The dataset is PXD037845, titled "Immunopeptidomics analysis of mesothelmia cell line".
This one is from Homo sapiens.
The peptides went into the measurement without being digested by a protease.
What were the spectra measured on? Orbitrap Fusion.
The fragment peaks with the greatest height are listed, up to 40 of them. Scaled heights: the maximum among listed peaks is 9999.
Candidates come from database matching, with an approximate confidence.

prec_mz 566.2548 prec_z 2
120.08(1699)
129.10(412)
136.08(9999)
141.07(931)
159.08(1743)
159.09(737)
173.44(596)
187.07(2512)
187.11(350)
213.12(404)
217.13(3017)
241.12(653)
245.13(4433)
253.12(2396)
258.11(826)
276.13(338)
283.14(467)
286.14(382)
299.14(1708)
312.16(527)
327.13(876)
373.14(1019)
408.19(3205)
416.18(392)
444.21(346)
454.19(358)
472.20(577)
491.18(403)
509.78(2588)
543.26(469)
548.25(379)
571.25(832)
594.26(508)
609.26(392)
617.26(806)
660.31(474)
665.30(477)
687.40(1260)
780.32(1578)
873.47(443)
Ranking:
1) GEADVPFYYA: 0.99
Chemical formula: C54H70N10O17 | Theoretical neutral mass: 1130.4920 Da | Error: +2.7 ppm | Cleavages seen: 6 of 9 | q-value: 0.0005 | Observed mass: 1130.495 Da | Residues whose order the peaks leave open: G1-E2, P6-F7, Y9-A10
Fragment annotation:
* 120.08 = immonium F
* 136.08 = immonium Y
* 159.08 = a2
* 187.07 = b2
* 217.13 = internal PF-CO
* 245.13 = internal PF
* 253.12 = y2
* 258.11 = b3
* 286.14 = internal ADV
* 299.14 = internal YY-CO
* 312.16 = internal DVP
* 327.13 = internal YY
* 373.14 = b4
* 408.19 = internal PFY
* 416.18 = y3
* 444.21 = a5
* 454.19 = b5-H2O
* 472.20 = b5
* 571.25 = internal PFYY
* 660.31 = y5